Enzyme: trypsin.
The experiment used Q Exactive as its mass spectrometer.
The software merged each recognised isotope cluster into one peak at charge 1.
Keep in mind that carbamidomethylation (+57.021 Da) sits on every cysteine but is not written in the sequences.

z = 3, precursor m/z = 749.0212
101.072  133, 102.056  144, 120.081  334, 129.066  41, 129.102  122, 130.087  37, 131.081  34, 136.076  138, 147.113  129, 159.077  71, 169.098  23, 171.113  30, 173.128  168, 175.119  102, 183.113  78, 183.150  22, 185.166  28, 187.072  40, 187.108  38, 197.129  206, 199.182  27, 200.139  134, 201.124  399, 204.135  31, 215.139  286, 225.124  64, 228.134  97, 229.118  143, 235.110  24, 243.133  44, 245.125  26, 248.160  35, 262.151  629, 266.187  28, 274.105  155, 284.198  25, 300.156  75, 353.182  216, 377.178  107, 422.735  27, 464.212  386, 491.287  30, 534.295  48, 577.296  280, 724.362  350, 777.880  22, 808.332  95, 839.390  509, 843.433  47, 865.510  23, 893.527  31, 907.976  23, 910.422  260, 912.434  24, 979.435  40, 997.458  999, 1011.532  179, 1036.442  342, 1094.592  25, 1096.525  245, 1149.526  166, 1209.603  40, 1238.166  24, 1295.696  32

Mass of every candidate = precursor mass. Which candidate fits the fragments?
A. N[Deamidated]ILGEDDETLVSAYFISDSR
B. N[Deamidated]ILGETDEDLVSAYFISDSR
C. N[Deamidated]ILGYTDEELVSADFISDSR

C
How many b and y ions match? 7 for A, 7 for B and 14 for C.

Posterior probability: 0.85
Peak identities:
- y1, 175.119
- y2, 262.151
- y3, 377.178
- y4, 464.212
- y5, 577.296
- y6, 724.362
- y7, 839.390
- y8, 910.422
- y9, 997.458
- y10, 1096.525
- y11, 1209.603
- b2, 229.118
- b9, 1036.442
- b10, 1149.526
- y2-17, 245.125
- a2, 201.124
- int SA-28, 131.081
- int SA, 159.077
- int VS-18, 169.098
- int LG, 171.113
- int AD, 187.072
- int VS, 187.108
- int EL-28, 215.139
- int EL-18, 225.124
- int EL, 243.133
- int SAD, 274.105
- int ILG, 284.198
- immonium E, 102.056
- immonium F, 120.081
- immonium Y, 136.076